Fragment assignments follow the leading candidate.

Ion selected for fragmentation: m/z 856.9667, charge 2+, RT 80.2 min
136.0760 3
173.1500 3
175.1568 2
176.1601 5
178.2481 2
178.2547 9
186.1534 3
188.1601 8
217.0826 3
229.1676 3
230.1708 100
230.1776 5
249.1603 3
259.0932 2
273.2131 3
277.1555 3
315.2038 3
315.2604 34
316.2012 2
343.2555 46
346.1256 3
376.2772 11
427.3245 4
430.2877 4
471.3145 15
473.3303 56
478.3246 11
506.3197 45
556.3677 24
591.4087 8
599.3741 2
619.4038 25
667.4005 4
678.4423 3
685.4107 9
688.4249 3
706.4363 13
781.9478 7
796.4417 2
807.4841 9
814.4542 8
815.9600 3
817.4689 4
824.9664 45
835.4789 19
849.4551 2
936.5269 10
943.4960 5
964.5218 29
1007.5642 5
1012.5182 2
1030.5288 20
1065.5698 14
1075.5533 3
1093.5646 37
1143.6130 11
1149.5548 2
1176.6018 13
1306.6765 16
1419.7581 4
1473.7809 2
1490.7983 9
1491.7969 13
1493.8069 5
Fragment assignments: immonium Y at 136.0760 | int. SE at 217.0826 | cleaved tag at 230.1708 | int. YL-CO at 249.1603 | int. EE at 259.0932 | int. YL at 277.1555 | a1 at 315.2604 | b1 at 343.2555 | int. SEE at 346.1256 | y1 at 376.2772 | y2 at 473.3303 | a2 at 478.3246 | b2 at 506.3197 | y3-CH4SO at 556.3677 | a3 at 591.4087 | b3 at 619.4038 | a4 at 678.4423 | y4-CH4SO at 685.4107 | b4-H2O at 688.4249 | b4 at 706.4363 | a5 at 807.4841 | y5-CH4SO at 814.4542 | b5-H2O at 817.4689 | prec-CH4SO++ at 824.9664 | b5 at 835.4789 | a6 at 936.5269 | y6-CH4SO at 943.4960 | b6 at 964.5218 | y7-CH4SO at 1030.5288 | a7 at 1065.5698 | b7-H2O at 1075.5533 | b7 at 1093.5646 | y8-CH4SO at 1143.6130 | b8-CH4SO at 1176.6018 | y9-CH4SO at 1306.6765
Best candidate: [TMT6plex]-IYLSEEEM[Oxidation]PK[TMT6plex] - 99%
Calculated monoisotopic mass: 1711.9108 Da; Precursor error: +4.7 ppm; Explained intensity: 83%; Bonds covered: 9 of 9; From protein: tryptophan synthase (Dhaf_0861, B8FX38); Residues: 8-17; Taxon: Desulfitobacterium hafniense; Measured neutral mass: 1711.919 Da; Order taken from the database: none

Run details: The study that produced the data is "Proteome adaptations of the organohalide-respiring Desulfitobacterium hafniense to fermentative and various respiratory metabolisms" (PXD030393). Organism: Desulfitobacterium hafniense DCB-2. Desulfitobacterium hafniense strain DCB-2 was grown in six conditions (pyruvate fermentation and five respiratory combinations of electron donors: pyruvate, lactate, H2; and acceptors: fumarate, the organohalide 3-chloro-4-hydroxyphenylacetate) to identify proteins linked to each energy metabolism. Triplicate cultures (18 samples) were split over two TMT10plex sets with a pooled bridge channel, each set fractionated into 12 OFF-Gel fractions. The sample: strain: DCB-2; material: cells; extract: OFF-Gel peptide fraction; fraction: 01. Enzyme used for proteolysis: trypsin. The fragmentation method was HCD, and the measurements were made on Orbitrap Fusion Lumos.